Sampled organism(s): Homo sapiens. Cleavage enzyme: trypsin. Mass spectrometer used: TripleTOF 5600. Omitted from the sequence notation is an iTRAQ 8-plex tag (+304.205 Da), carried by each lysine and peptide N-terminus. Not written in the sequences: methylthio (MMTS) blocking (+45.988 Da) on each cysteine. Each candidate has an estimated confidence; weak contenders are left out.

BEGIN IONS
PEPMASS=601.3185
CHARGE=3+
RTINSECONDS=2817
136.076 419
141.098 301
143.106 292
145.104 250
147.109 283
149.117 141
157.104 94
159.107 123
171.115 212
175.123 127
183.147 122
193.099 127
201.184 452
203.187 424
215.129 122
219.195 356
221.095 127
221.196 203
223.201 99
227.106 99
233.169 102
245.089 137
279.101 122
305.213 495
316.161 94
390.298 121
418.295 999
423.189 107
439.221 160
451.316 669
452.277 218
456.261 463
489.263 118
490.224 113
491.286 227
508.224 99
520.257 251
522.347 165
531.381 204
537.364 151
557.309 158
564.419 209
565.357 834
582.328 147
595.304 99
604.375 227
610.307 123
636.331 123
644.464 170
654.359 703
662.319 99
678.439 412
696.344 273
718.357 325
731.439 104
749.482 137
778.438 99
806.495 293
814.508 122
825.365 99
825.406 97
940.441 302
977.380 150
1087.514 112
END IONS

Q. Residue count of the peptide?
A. It contains 13 residues.

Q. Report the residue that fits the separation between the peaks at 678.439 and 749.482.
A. Gap: 71.043 | Match: alanine (A) | Residue mass: 71.037

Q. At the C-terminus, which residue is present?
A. Arginine (R).

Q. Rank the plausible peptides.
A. LFLAGYDPTPTM[Oxidation]R
Est. probability: 99%

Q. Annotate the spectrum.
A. 520.257 -> y4, 718.357 -> y6, 418.295 -> b1, 565.357 -> b2, 678.439 -> b3, 749.482 -> b4, 806.495 -> b5, 390.298 -> a1, 537.364 -> a2, 595.304 -> precursor-H2O 3+, 136.076 -> immonium Y, 305.213 -> intact tag

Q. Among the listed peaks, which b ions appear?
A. b1, b2, b3, b4 and b5.

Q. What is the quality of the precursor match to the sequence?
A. The calculated m/z equals 601.3202; accordingly, the error equals -2.8 ppm.

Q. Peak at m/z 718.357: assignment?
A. m/z: 718.357 | Ion: y6 | Description: the last 6 residues (PTPTMR), charge 1+

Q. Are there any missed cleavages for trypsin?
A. None.